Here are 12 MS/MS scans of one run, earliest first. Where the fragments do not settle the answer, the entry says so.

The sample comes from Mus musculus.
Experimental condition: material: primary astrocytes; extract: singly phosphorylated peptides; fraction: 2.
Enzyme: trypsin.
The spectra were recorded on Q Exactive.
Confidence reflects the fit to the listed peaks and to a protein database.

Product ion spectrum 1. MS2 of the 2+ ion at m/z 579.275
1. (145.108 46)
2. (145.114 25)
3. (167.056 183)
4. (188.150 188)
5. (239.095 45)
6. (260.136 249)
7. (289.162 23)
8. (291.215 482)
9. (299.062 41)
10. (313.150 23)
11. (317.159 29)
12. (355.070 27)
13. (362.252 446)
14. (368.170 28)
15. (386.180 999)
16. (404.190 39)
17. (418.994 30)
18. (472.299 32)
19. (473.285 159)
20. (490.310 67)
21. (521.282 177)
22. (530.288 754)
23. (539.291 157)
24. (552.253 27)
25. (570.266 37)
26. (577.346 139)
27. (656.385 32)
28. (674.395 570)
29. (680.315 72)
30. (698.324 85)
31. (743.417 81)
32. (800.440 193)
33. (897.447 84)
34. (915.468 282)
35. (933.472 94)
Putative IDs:
1) [iTRAQ4plex]-DGS[Phospho]PSQAK[iTRAQ4plex]	99%
Mods: an iTRAQ 4-plex tag on the N-terminus, phosphorylation on S3 and an iTRAQ 4-plex tag on K8
Peaks accounted for: 386.180 -> b3-H3PO4, 530.288 -> precursor-H3PO4^2+, 674.395 -> y5, 291.215 -> y1, 362.252 -> y2, 260.136 -> b1, 800.440 -> y7-H3PO4, 473.285 -> y3-NH3, 577.346 -> y4, 698.324 -> b6-H3PO4, 743.417 -> y6-H3PO4, 490.310 -> y3, 145.108 -> tag ion, 570.266 -> precursor-H2O^2+, 656.385 -> y5-H2O, 472.299 -> y3-H2O, 317.159 -> b2, 289.162 -> a2, 313.150 -> int. PSQ

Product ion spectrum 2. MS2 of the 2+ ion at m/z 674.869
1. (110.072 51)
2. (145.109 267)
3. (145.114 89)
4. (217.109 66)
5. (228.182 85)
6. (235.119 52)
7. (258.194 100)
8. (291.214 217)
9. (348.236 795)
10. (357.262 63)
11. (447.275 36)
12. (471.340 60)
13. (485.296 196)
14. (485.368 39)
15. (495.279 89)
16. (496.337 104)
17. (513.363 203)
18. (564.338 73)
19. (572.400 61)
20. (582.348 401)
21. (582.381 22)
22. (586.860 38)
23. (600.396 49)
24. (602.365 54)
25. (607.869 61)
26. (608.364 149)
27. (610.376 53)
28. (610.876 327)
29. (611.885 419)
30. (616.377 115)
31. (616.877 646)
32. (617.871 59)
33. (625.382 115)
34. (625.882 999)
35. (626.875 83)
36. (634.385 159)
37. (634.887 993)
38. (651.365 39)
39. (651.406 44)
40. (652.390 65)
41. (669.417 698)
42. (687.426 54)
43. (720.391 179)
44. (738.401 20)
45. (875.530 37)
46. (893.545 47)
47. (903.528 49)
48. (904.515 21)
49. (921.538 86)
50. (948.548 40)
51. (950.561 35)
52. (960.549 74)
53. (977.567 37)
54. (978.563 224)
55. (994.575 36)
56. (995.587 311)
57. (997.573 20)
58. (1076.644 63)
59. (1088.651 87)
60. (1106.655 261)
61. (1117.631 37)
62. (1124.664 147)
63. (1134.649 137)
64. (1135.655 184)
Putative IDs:
1) [iTRAQ4plex]-LVRSS[Phospho]PHGK[iTRAQ4plex]	99%
Mods: an iTRAQ 4-plex tag on the N-terminus, phosphorylation on S5 and an iTRAQ 4-plex tag on K9
Peaks accounted for: 625.882 -> precursor-H3PO4^2+, 348.236 -> y2, 669.417 -> b5-H3PO4, 582.348 -> y4, 145.109 -> tag ion, 291.214 -> y1, 513.363 -> b3, 485.296 -> y3, 496.337 -> b3-NH3, 258.194 -> b1, 960.549 -> b8-H3PO4, 564.338 -> y4-H2O, 357.262 -> b2, 572.400 -> a4, 110.072 -> H immonium, 600.396 -> b4, 903.528 -> b7-H3PO4, 651.365 -> y5-H3PO4, 485.368 -> a3, 582.381 -> b4-H2O, 738.401 -> y6-H3PO4

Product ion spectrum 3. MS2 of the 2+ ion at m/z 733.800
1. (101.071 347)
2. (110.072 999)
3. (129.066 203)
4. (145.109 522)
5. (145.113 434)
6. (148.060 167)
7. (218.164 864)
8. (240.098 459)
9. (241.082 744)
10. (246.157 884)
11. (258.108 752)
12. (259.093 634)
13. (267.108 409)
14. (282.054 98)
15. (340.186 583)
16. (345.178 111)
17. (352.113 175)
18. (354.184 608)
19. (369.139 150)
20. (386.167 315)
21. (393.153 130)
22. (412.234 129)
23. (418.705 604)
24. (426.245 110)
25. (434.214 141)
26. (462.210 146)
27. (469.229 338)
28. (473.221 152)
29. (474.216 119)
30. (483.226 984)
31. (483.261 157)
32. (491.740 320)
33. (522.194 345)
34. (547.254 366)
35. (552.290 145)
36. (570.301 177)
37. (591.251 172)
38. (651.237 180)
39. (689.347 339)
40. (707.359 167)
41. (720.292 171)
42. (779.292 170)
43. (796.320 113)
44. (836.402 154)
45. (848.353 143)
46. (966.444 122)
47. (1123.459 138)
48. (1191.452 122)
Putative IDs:
1) [iTRAQ4plex]-TPS[Phospho]ASHEEQQE	80%
2) [iTRAQ4plex]-TPSAS[Phospho]HEEQQE	15%
Peaks accounted for (first sequence): 110.072 -> H immonium, 483.226 -> b8-H3PO4^2+, 246.157 -> b1, 218.164 -> a1, 258.108 -> y2-H2O, 259.093 -> y2-NH3, 354.184 -> b6-H3PO4^2+, 418.705 -> b7-H3PO4^2+, 145.109 -> tag ion, 267.108 -> int. HE, 547.254 -> b9-H3PO4^2+, 101.071 -> Q immonium, 386.167 -> y3-H2O, 570.301 -> b5-H3PO4, 707.359 -> b6-H3PO4, 148.060 -> y1, 483.261 -> b4-H3PO4, 836.402 -> b7-H3PO4, 1123.459 -> y10-H3PO4, 412.234 -> b3-H3PO4

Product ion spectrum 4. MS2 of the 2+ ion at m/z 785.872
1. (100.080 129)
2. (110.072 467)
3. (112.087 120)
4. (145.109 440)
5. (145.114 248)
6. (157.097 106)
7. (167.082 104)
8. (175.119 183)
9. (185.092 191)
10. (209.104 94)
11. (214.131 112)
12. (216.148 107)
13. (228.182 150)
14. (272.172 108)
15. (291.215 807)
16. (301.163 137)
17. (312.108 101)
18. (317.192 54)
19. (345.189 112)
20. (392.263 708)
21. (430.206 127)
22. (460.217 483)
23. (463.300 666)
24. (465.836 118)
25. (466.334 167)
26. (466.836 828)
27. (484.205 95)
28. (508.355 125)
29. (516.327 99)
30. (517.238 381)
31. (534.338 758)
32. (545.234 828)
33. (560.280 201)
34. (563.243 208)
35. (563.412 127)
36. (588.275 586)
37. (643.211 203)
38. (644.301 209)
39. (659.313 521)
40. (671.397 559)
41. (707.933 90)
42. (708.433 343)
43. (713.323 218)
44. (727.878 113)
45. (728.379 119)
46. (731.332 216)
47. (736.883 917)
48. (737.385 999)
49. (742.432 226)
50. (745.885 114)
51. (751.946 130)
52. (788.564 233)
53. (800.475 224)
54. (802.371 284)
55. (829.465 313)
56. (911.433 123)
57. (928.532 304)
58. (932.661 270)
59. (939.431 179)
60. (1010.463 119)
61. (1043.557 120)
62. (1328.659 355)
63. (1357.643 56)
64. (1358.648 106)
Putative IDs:
1) [iTRAQ4plex]-S[Phospho]SEDVSAHAATK[iTRAQ4plex]	85%
2) [iTRAQ4plex]-SS[Phospho]EDVSAHAATK[iTRAQ4plex]	10%
Mods: an iTRAQ 4-plex tag on the N-terminus, phosphorylation on S1 and an iTRAQ 4-plex tag on K12
Peaks accounted for (first sequence): 737.385 -> precursor-H3PO4^2+ isotope, 736.883 -> precursor-H3PO4^2+, 545.234 -> b4-H3PO4, 291.215 -> y1, 534.338 -> y4, 392.263 -> y2, 463.300 -> y3, 671.397 -> y5, 110.072 -> H immonium, 145.109 -> tag ion, 829.465 -> y7, 928.532 -> y8, 802.371 -> b7-H3PO4, 742.432 -> y6, 731.332 -> b6-H3PO4, 644.301 -> b5-H3PO4, 643.211 -> b4, 939.431 -> b8-H3PO4, 301.163 -> b2-H3PO4, 430.206 -> b3-H3PO4, 1043.557 -> y9, 1010.463 -> b9-H3PO4, 312.108 -> b1, 516.327 -> y4-H2O, 209.104 -> int. AH

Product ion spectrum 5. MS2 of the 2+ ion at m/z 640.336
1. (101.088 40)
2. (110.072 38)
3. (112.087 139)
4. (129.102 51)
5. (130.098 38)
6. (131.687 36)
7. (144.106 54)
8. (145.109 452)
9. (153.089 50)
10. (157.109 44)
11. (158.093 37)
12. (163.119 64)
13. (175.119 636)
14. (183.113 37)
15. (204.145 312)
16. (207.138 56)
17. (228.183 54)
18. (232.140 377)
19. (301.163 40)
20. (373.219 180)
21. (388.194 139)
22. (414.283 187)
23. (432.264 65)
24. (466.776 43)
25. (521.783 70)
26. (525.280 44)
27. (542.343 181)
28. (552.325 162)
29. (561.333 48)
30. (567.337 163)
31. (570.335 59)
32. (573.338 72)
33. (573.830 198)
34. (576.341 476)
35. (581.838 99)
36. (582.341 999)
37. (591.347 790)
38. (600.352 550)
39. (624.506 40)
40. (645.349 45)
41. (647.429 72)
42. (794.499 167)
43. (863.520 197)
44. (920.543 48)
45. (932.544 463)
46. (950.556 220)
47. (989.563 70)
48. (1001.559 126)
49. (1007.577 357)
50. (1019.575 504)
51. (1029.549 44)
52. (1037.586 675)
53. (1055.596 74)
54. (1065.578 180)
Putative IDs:
1) [iTRAQ4plex]-SSS[Phospho]FSK[iTRAQ4plex]LR	98%
Mods: an iTRAQ 4-plex tag on the N-terminus, phosphorylation on S3 and an iTRAQ 4-plex tag on K6
Peaks accounted for: 591.347 -> precursor-H3PO4^2+, 175.119 -> y1, 145.109 -> tag ion, 232.140 -> b1, 1007.577 -> b7-H3PO4, 204.145 -> a1, 950.556 -> y7-H3PO4, 863.520 -> y6-H3PO4, 794.499 -> y5, 112.087 -> R-NH3 immonium, 388.194 -> b3-H3PO4, 647.429 -> y4, 432.264 -> y6-H3PO4^2+, 157.109 -> y1-H2O, 301.163 -> b2-H2O, 158.093 -> y1-NH3

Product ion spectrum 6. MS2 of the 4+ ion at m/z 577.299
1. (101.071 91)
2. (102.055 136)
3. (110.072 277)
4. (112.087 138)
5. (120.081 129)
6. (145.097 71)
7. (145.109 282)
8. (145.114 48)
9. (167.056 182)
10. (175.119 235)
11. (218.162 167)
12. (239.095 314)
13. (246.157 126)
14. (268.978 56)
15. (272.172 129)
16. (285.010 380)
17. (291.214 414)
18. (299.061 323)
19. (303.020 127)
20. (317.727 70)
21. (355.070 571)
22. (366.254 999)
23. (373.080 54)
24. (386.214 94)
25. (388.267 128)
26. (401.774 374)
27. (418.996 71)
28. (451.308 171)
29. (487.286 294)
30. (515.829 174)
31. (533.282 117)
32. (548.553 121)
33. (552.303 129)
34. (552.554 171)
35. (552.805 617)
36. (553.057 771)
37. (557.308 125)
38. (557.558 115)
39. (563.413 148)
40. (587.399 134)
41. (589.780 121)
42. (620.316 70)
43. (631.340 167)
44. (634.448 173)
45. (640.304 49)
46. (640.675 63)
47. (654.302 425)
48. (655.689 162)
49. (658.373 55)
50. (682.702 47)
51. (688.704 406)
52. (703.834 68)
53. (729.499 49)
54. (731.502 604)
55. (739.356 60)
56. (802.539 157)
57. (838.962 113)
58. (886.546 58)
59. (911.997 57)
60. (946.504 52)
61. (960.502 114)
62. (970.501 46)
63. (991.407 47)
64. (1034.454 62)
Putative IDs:
1) [iTRAQ4plex]-TAS[Phospho]FSESRADEVAPAK[iTRAQ4plex]K[iTRAQ4plex]	85%
2) [iTRAQ4plex]-TASFS[Phospho]ESRADEVAPAK[iTRAQ4plex]K[iTRAQ4plex]	10%
Mods: an iTRAQ 4-plex tag on the N-terminus, phosphorylation on S3, an iTRAQ 4-plex tag on K16 and an iTRAQ 4-plex tag on K17
Peaks accounted for (first sequence): 366.254 -> y4^2+, 553.057 -> precursor-H3PO4^4+ isotope, 552.805 -> precursor-H3PO4^4+, 731.502 -> y4, 654.302 -> b11-H3PO4^2+, 291.214 -> y1, 401.774 -> y5^2+, 487.286 -> y11^3+, 145.109 -> tag ion, 515.829 -> y7^2+, 634.448 -> y3, 451.308 -> y6^2+, 218.162 -> a1, 802.539 -> y5, 563.413 -> y2, 112.087 -> R-NH3 immonium, 102.055 -> E immonium, 120.081 -> F immonium, 246.157 -> b1, 589.780 -> b10-H3PO4^2+, 533.282 -> b4-H3PO4, 386.214 -> b3-H3PO4, 620.316 -> b5-H3PO4, 317.727 -> y3^2+, 703.834 -> b12-H3PO4^2+, 739.356 -> b13-H3PO4^2+, 911.997 -> y14^2+, 946.504 -> y15-H3PO4^2+

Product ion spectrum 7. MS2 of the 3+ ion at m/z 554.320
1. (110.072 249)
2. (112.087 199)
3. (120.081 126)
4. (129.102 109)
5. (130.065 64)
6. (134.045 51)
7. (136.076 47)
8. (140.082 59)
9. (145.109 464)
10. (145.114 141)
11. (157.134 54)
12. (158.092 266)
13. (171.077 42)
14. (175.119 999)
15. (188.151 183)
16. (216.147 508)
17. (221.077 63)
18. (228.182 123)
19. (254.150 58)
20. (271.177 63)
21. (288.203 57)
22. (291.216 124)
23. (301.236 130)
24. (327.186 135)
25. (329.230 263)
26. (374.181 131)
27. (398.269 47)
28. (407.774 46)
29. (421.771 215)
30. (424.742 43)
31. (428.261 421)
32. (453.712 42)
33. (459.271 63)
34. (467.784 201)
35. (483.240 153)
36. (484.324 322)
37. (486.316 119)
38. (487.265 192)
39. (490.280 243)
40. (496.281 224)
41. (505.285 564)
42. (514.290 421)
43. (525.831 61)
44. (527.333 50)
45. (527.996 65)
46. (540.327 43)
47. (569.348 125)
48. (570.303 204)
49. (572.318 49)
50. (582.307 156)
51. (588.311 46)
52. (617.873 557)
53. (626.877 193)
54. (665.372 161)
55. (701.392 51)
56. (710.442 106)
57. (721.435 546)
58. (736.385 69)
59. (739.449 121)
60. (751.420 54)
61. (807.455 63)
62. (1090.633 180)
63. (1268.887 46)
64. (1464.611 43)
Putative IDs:
1) [iTRAQ4plex]-AIPSGK[iTRAQ4plex]PAS[Phospho]PVLR	98%
Mods: an iTRAQ 4-plex tag on the N-terminus, an iTRAQ 4-plex tag on K6 and phosphorylation on S9
Peaks accounted for: 175.119 -> y1, 617.873 -> y11-H3PO4^2+, 721.435 -> y7-H3PO4, 216.147 -> b1, 145.109 -> tag ion, 484.324 -> y4, 158.092 -> y1-NH3, 329.230 -> b2, 421.771 -> b6^2+, 112.087 -> R-NH3 immonium, 188.151 -> a1, 301.236 -> a2, 569.348 -> y10-H3PO4^2+, 271.177 -> y2-NH3, 525.831 -> y9-H3PO4^2+, 288.203 -> y2, 540.327 -> b9-H3PO4^2+

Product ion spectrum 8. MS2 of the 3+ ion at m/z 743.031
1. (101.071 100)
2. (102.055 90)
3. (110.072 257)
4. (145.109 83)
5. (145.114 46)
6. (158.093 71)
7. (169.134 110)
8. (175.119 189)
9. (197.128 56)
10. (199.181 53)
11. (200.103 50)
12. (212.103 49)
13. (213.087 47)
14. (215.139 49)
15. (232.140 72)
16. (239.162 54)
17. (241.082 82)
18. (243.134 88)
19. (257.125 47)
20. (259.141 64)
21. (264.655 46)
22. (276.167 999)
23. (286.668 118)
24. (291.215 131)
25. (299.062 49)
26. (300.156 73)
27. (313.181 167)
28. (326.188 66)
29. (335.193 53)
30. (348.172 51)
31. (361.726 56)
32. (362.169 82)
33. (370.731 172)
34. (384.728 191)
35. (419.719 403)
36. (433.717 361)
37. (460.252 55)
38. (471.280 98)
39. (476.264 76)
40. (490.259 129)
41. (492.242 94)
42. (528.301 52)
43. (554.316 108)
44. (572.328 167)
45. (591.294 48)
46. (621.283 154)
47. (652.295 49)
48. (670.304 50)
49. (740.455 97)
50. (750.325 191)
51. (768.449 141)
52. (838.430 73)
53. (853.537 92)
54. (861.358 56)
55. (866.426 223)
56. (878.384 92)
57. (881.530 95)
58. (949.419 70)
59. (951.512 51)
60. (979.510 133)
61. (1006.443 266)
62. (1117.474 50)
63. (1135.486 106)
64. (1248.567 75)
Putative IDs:
1) [iTRAQ4plex]-RT[Phospho]STPVILEGAQEETDTR	35%
2) [iTRAQ4plex]-RTS[Phospho]TPVILEGAQEETDTR	30%
3) [iTRAQ4plex]-RTST[Phospho]PVILEGAQEETDTR	30%
Peaks accounted for (first sequence): 276.167 -> y2, 433.717 -> b6^2+, 1006.443 -> y9, 866.426 -> b6, 384.728 -> b6-H3PO4^2+, 750.325 -> y6, 175.119 -> y1, 572.328 -> b4-H3PO4, 621.283 -> y5, 768.449 -> b6-H3PO4, 979.510 -> b7, 490.259 -> b7^2+, 286.668 -> b4-H3PO4^2+, 169.134 -> int. PV-CO, 1135.486 -> y10, 101.071 -> Q immonium, 471.280 -> b3-H3PO4, 881.530 -> b7-H3PO4, 492.242 -> y4, 878.384 -> y7, 102.055 -> E immonium, 243.134 -> int. LE, 145.109 -> tag ion, 1248.567 -> y11, 300.156 -> int. LEG, 838.430 -> a6, 158.093 -> y1-NH3, 949.419 -> y8, 259.141 -> y2-NH3, 197.128 -> int. PV, 861.358 -> y7-NH3, 335.193 -> b5-H3PO4^2+, 951.512 -> a7, 670.304 -> b4, 1117.474 -> y10-H2O, 200.103 -> int. AQ, 215.139 -> int. LE-CO, 652.295 -> b4-H2O, 257.125 -> int. GAQ

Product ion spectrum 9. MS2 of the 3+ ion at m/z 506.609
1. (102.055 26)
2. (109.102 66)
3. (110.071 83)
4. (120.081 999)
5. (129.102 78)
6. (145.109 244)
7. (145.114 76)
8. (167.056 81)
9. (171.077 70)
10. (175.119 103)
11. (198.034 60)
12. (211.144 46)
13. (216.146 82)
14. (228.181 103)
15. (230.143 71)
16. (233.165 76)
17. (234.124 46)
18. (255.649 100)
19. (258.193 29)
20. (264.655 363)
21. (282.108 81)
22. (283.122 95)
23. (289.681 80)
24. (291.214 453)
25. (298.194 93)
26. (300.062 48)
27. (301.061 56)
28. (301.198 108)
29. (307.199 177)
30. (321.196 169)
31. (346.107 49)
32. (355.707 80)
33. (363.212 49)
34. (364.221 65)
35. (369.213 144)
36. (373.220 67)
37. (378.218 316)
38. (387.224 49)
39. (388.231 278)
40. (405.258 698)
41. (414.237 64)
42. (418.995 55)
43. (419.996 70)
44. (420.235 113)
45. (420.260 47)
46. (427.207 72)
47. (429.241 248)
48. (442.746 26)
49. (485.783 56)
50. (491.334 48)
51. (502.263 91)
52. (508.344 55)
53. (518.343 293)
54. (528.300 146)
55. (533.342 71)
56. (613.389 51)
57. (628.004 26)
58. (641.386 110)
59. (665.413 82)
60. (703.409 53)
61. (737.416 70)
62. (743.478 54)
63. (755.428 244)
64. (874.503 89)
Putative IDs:
1) [iTRAQ4plex]-RASS[Phospho]LNFLNK[iTRAQ4plex]	95%
Mods: an iTRAQ 4-plex tag on the N-terminus, phosphorylation on S4 and an iTRAQ 4-plex tag on K10
Peaks accounted for: 120.081 -> F immonium, 405.258 -> y2, 291.214 -> y1, 264.655 -> b4-H3PO4^2+, 378.218 -> b6-H3PO4^2+, 518.343 -> y3, 388.231 -> y2-NH3, 145.109 -> tag ion, 755.428 -> b6-H3PO4, 321.196 -> b5-H3PO4^2+, 528.300 -> b4-H3PO4, 641.386 -> b5-H3PO4, 665.413 -> y4, 427.207 -> b6^2+, 230.143 -> b3^2+

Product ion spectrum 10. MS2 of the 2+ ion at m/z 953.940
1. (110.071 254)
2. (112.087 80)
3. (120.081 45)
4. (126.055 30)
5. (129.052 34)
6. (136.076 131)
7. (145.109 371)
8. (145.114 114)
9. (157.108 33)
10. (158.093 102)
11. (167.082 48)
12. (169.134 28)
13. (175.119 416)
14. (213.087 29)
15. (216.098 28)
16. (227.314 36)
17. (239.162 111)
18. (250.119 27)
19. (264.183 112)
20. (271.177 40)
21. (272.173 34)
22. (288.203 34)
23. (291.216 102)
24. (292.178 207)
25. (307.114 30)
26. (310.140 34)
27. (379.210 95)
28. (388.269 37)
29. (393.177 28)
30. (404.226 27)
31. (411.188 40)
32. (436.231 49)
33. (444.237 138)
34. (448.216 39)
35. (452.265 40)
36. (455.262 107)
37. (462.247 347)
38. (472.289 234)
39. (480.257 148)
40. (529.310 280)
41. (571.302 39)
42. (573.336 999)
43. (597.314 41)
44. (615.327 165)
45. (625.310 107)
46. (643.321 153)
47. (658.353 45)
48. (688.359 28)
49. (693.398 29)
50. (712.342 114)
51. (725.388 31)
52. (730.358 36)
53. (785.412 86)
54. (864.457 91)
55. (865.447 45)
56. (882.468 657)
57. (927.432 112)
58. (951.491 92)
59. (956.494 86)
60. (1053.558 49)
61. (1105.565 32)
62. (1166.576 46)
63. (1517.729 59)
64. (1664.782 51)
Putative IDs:
1) [iTRAQ4plex]-FSTYSQS[Phospho]PPDTPSLR	99%
Mods: an iTRAQ 4-plex tag on the N-terminus and phosphorylation on S7
Peaks accounted for: 573.336 -> y5, 882.468 -> y8, 175.119 -> y1, 145.109 -> tag ion, 462.247 -> b3-H2O, 472.289 -> y4, 292.178 -> b1, 615.327 -> a4, 643.321 -> b4, 480.257 -> b3, 136.076 -> Y immonium, 712.342 -> b5-H2O, 264.183 -> a1, 927.432 -> b7-H3PO4, 455.262 -> y4-NH3, 625.310 -> b4-H2O, 158.093 -> y1-NH3, 379.210 -> b2, 951.491 -> y9-H3PO4, 864.457 -> y8-H2O, 785.412 -> y7, 112.087 -> R-NH3 immonium, 1517.729 -> y14-H3PO4, 1166.576 -> y11-H3PO4, 120.081 -> F immonium, 865.447 -> y8-NH3, 271.177 -> y2-NH3, 452.265 -> a3, 411.188 -> int. PPDT, 730.358 -> b5, 310.140 -> int. PPD, 288.203 -> y2, 157.108 -> y1-H2O, 213.087 -> int. PD, 216.098 -> int. SQ, 688.359 -> y6

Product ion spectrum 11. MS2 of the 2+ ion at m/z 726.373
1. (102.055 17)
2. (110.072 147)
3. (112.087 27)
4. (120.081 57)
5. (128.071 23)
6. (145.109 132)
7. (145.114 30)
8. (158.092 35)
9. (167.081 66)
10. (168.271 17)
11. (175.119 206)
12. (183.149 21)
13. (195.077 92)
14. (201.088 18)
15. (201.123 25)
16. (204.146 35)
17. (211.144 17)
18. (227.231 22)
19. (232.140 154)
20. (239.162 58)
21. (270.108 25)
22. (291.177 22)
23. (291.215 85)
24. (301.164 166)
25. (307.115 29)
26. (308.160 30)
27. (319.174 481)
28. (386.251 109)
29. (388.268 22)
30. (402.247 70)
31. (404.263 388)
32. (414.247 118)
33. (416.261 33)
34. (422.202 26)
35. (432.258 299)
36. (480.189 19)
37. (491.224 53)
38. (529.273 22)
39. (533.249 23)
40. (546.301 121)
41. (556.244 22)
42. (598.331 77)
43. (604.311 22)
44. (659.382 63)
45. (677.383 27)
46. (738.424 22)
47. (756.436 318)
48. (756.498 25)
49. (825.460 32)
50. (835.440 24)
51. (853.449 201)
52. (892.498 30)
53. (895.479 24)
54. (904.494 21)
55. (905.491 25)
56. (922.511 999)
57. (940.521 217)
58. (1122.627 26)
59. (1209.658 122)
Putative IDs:
1) [iTRAQ4plex]-SSIPS[Phospho]PIGGSLGR	50%
2) [iTRAQ4plex]-SSIPS[Phospho]PIGSGLGR	45%
Peaks accounted for (first sequence): 922.511 -> b9-H3PO4, 319.174 -> b2, 404.263 -> a3, 756.436 -> y8, 432.258 -> b3, 175.119 -> y1, 301.164 -> b2-H2O, 232.140 -> b1, 145.109 -> tag ion, 546.301 -> y6, 414.247 -> b3-H2O, 598.331 -> b5-H3PO4, 659.382 -> y7, 204.146 -> a1, 158.092 -> y1-NH3, 825.460 -> y9-H3PO4, 677.383 -> precursor-H3PO4^2+, 112.087 -> R-NH3 immonium, 1122.627 -> b11-H3PO4, 201.123 -> int. SI, 291.177 -> a2, 738.424 -> y8-H2O, 529.273 -> y6-NH3, 183.149 -> int. IP-CO, 211.144 -> int. IP

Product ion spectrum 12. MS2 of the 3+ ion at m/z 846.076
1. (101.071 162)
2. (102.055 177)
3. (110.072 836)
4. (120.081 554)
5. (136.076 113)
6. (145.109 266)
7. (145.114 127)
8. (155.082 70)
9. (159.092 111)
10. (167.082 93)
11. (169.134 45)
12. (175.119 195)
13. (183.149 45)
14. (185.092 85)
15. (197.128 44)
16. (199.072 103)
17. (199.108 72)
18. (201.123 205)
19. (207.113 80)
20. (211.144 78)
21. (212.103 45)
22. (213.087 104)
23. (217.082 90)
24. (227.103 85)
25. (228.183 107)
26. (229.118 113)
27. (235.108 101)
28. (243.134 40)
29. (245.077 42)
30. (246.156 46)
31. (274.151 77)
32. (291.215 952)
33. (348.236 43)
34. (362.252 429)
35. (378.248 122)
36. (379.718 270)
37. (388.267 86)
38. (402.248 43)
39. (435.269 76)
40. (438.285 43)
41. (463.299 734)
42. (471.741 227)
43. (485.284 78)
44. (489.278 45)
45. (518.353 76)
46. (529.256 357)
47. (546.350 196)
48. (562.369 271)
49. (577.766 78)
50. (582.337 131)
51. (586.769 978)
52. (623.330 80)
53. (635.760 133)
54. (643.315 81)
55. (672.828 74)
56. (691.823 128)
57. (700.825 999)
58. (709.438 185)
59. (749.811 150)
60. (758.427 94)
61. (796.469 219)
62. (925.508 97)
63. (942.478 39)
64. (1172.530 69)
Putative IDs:
1) [iTRAQ4plex]-EK[iTRAQ4plex]PDS[Phospho]DDDLDIESFVTAK[iTRAQ4plex]	99%
Mods: an iTRAQ 4-plex tag on the N-terminus, an iTRAQ 4-plex tag on K2, phosphorylation on S5 and an iTRAQ 4-plex tag on K18
Peaks accounted for: 700.825 -> b10-H3PO4^2+, 586.769 -> b8-H3PO4^2+, 291.215 -> y1, 463.299 -> y3, 120.081 -> F immonium, 362.252 -> y2, 529.256 -> b7-H3PO4^2+, 562.369 -> y4, 379.718 -> b4^2+, 145.109 -> tag ion, 471.741 -> b6-H3PO4^2+, 796.469 -> y6, 201.123 -> int. VT, 546.350 -> b2, 709.438 -> y5, 102.055 -> E immonium, 749.811 -> b10^2+, 635.760 -> b8^2+, 229.118 -> int. DL, 213.087 -> int. PD, 199.072 -> int. ES-H2O, 235.108 -> int. SF, 925.508 -> y7, 758.427 -> b4, 217.082 -> int. ES, 185.092 -> int. PD-CO, 643.315 -> b9-H3PO4^2+, 207.113 -> int. SF-CO, 485.284 -> int. K[iTRAQ4plex]PD, 274.151 -> b1, 518.353 -> a2, 1172.530 -> b8-H3PO4, 246.156 -> a1, 243.134 -> int. IE, 942.478 -> b6-H3PO4